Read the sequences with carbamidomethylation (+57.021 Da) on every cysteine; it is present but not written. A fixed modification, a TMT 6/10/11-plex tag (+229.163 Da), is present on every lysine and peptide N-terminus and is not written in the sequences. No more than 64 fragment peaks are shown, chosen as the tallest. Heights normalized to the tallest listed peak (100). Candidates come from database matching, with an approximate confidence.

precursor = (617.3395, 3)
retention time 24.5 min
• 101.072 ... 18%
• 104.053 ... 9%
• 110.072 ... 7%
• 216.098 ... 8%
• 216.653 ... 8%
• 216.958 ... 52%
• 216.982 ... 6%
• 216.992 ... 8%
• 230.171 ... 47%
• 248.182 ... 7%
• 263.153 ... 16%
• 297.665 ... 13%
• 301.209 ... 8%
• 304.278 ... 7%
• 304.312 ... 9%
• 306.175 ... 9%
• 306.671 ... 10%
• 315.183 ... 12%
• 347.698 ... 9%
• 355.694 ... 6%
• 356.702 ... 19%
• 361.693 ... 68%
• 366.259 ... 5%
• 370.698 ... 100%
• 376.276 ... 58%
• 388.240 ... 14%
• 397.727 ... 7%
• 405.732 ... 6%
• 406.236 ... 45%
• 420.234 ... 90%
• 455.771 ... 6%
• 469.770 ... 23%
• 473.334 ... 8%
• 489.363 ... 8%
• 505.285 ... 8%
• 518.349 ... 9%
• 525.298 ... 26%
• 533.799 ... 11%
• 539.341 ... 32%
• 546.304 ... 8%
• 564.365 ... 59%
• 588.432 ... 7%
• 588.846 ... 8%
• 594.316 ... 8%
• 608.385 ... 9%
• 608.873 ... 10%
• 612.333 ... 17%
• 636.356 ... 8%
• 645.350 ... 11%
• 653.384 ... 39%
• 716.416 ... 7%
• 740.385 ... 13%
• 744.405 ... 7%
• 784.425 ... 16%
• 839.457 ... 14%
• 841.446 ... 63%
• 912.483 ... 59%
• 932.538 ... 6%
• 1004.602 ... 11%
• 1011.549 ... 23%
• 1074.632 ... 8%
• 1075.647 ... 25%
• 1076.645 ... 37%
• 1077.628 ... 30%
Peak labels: y1+ +K (376.276), y2+ +Y (539.341), y3+ +N (653.384), y4+ +M (784.425), y5+ +G (841.446), y6+ +A (912.483), y7+ +V (1011.549), b2+ +SA (388.240), b3+ +H (525.298), b3++ (263.153), b4+ +S (612.333), b4++ (306.671), b5+ +Q (740.385), b5++ (370.698), b6+ +V (839.457), b6++ (420.234), b7++ +V (469.770), b8++ +A (505.285), b9++ +G (533.799), y3-NH3+ (636.356), b4-H2O+ (594.316), b4-H2O++ (297.665), b5-H2O++ (361.693), int. SQ (216.098), Q immonium (101.072), M immonium (104.053), H immonium (110.072), intact tag (230.171)
Likeliest peptide: SAHSQVVAGMNYK (prob. 99%)
Mods: only the fixed ones
Precursor error: +2.4 ppm
Matched intensity: 62%
Bond coverage: 11 of 12
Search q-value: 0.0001

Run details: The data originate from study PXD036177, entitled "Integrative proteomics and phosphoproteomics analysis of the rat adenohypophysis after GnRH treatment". The biological source of the sample is Rattus norvegicus. Proteolytic enzyme: trypsin. The peptide ions were fragmented by HCD; the mass spectrometer was Q Exactive HF.